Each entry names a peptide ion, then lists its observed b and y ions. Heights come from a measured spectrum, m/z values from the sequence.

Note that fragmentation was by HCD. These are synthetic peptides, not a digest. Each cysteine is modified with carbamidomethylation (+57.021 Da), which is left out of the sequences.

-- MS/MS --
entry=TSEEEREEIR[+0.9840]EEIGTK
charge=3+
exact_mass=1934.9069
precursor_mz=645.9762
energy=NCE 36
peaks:
• 147.113,38% (y1)
• 189.087,79% (b2)
• 248.160,32% (y2)
• 305.182,100% (y3)
• 318.130,2% (b3)
• 418.266,63% (y4)
• 431.183,2% (b7^2+)
• 447.172,1% (b4)
• 495.704,6% (b8^2+)
• 547.309,34% (y5)
• 676.351,73% (y6)
• 680.857,4% (y11^2+)
• 732.316,4% (b6)
• 745.378,8% (y12^2+)
• 809.900,10% (y13^2+)
• 833.436,7% (y7)
• 861.358,8% (b7)
• 874.421,14% (y14^2+)
• 917.937,12% (y15^2+)
• 946.520,2% (y8)
• 990.401,37% (b8)
• 1103.485,7% (b9)

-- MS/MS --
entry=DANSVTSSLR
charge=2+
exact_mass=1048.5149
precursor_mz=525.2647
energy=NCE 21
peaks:
• 175.119,3% (y1)
• 187.071,15% (b2)
• 288.203,2% (y2)
• 301.114,12% (b3)
• 375.235,6% (y3)
• 388.146,16% (b4)
• 432.233,24% (y8^2+)
• 462.267,17% (y4)
• 467.751,2% (y9^2+)
• 487.215,14% (b5)
• 563.315,100% (y5)
• 588.262,4% (b6)
• 662.383,28% (y6)
• 749.415,26% (y7)
• 863.458,14% (y8)

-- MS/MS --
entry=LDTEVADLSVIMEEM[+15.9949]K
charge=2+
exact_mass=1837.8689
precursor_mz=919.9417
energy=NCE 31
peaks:
• 147.113,27% (y1)
• 229.118,67% (b2)
• 294.148,43% (y2)
• 330.166,74% (b3)
• 423.191,24% (y3)
• 459.209,53% (b4)
• 552.233,41% (y4)
• 558.277,32% (b5)
• 629.314,16% (b6)
• 683.274,74% (y5)
• 744.341,24% (b7)
• 796.358,46% (y6)
• 895.426,29% (y7)
• 982.458,73% (y8)
• 1095.542,33% (y9)
• 1210.569,47% (y10)
• 1281.606,100% (y11)
• 1380.675,21% (y12)

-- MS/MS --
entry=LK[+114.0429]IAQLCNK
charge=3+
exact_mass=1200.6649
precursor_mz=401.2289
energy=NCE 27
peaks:
• 131.081,1% (y2^2+)
• 147.113,22% (y1)
• 261.156,44% (y2)
• 267.639,6% (y4^2+)
• 270.679,8% (b4^2+)
• 331.668,2% (y5^2+)
• 334.708,2% (b5^2+)
• 356.229,49% (b2)
• 367.187,2% (y6^2+)
• 421.186,100% (y3)
• 469.313,39% (b3)
• 534.270,91% (y4)
• 540.350,30% (b4)
• 662.329,28% (y5)
• 668.409,19% (b5)
• 733.366,25% (y6)
• 846.450,11% (y7)

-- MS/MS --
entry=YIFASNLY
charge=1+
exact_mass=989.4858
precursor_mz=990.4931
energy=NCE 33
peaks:
• 182.081,3% (y1)
• 277.155,100% (b2)
• 295.165,11% (y2)
• 409.208,3% (y3)
• 424.223,60% (b3)
• 495.260,21% (b4)
• 496.240,2% (y4)
• 582.292,6% (b5)
• 696.335,11% (b6)
• 809.419,13% (b7)

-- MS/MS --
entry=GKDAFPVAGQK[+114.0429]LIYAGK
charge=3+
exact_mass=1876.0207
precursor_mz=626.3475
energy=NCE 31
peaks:
• 147.113,12% (y1)
• 186.124,42% (b2)
• 204.134,49% (y2)
• 275.171,42% (y3)
• 301.151,20% (b3)
• 308.658,30% (b6^2+)
• 358.192,3% (b7^2+)
• 372.188,16% (b4)
• 393.711,6% (b8^2+)
• 438.235,62% (y4)
• 453.774,6% (y7^2+)
• 517.803,6% (y8^2+)
• 519.256,54% (b5)
• 546.314,21% (y9^2+)
• 551.319,36% (y5)
• 581.833,21% (y10^2+)
• 616.309,10% (b6)
• 663.862,5% (b12^2+)
• 664.403,47% (y6)
• 679.893,100% (y12^2+)
• 715.377,26% (b7)
• 753.427,17% (y13^2+)
• 786.414,14% (b8)
• 843.436,10% (b9)
• 846.459,10% (y15^2+)
• 906.541,27% (y7)
• 971.495,6% (b10)
• 1034.599,4% (y8)
• 1091.621,30% (y9)
• 1162.658,31% (y10)
• 1261.726,7% (y11)
• 1358.779,11% (y12)